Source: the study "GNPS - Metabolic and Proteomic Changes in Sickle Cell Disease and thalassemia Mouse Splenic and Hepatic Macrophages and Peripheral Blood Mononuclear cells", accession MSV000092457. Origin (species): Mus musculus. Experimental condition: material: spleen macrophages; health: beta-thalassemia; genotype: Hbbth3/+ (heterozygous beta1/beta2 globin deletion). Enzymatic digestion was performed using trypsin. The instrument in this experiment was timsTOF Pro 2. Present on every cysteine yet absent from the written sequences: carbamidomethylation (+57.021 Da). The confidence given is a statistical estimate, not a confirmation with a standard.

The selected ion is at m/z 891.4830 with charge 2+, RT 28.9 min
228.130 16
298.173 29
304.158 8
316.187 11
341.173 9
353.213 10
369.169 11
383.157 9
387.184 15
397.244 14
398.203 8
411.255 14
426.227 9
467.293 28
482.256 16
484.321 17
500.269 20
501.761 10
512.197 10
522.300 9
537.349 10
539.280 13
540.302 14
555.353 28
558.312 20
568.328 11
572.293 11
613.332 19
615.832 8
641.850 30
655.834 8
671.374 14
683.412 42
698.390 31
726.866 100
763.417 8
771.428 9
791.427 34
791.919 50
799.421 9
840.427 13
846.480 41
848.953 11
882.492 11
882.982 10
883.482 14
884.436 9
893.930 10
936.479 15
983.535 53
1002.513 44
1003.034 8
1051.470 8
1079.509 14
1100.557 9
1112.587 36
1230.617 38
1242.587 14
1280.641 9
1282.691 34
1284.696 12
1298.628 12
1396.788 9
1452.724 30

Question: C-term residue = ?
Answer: Arginine, symbol R.

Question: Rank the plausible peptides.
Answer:
#1 SLGELGLEHYQAPLVR (99%)

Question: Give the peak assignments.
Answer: y8+ at 983.535 | y6+ at 683.412 | y7+ at 846.480 | y9+ at 1112.587 | y14++ at 791.427 | y11+ at 1282.691 | y12++ at 698.390 | y11++ at 641.850 | y5+ at 555.353 | y4-NH3+ at 467.293 | b5+ at 500.269 | y10++ at 613.332 | y4+ at 484.321 | b5-H2O+ at 482.256 | b9+ at 936.479 | b4+ at 387.184 | precursor-NH3++ 13C at 883.482 | b6-H2O+ at 539.280 | b12+ at 1298.628 | precursor-H2O++ at 882.492 | precursor-NH3++ at 882.982 | b12-H2O+ at 1280.641 | b8+ at 799.421

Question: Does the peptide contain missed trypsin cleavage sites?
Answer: Count: 0.

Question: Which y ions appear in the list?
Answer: y4, y5, y6, y7, y8, y9, y10, y11, y12 and y14.